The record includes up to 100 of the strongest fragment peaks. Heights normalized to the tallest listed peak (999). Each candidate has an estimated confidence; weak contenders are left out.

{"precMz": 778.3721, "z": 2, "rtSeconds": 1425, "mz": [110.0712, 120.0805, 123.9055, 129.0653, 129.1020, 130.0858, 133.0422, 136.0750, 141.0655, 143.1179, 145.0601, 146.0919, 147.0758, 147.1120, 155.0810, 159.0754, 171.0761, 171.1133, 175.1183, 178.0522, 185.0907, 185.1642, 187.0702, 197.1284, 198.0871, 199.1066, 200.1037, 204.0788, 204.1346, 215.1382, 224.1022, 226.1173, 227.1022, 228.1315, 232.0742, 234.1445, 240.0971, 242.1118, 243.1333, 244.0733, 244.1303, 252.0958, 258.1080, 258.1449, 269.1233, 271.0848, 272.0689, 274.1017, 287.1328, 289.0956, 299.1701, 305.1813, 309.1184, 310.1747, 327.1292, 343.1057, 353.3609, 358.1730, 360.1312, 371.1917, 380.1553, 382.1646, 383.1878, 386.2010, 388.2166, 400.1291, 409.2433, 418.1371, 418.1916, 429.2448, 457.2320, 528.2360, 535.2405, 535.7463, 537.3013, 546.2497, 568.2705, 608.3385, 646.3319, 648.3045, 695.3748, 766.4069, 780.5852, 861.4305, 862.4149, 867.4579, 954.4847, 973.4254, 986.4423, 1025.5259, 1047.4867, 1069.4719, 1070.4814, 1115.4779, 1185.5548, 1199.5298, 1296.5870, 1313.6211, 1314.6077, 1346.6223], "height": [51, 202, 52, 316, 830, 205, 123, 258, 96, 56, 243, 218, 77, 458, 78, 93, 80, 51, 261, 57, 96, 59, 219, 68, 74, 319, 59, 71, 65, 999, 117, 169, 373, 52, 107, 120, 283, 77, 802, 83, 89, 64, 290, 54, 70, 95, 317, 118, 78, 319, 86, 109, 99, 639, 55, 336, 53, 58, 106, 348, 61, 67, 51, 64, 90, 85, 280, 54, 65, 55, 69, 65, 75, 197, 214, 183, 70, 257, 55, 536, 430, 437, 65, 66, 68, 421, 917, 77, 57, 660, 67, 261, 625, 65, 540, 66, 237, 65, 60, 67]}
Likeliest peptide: LEQC(cam)ASTASAQVYK, 99%
Modifications: carbamidomethylation on C4
Error: -3.3 ppm
Bond coverage: 12 of 13
Protein: TOG domain-containing protein (PHATRDRAFT_44942, B7FW69)
Position in protein: 292-305
Observed mass: 1554.730 Da
Identified fragments: 147.1120 y_1, 310.1747 y_2, 409.2433 y_3, 537.3013 y_4, 608.3385 y_5, 695.3748 y_6, 766.4069 y_7, 867.4579 y_8, 954.4847 y_9, 1025.5259 y_10, 1185.5548 y_11, 1313.6211 y_12, 243.1333 b_2, 371.1917 b_3, 129.1020 y_1-H2O, 130.0858 y_1-NH3, 1296.5870 y_12-NH3, 648.3045 y_12-H2O++, 215.1382 a_2, 141.0655 internal AS-H2O, 159.0754 internal AS, 200.1037 internal AQ, 204.0788 internal C(cam)A-CO, 228.1315 internal QV, 232.0742 internal C(cam)A, 240.0971 internal EQ-H2O, 258.1080 internal EQ, 269.1233 internal SAQ-H2O, 287.1328 internal SAQ, 289.0956 internal QC(cam), 299.1701 internal AQV, 358.1730 internal ASAQ, 360.1312 internal QC(cam)A, 386.2010 internal SAQV, 400.1291 internal EQC(cam)-H2O, 418.1371 internal EQC(cam), 133.0422 imm. C(cam), 136.0750 imm. Y

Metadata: Sample: Phaeodactylum tricornutum. Experimental condition: material: cells. The digesting enzyme was trypsin. Spectra were acquired on Q Exactive Plus.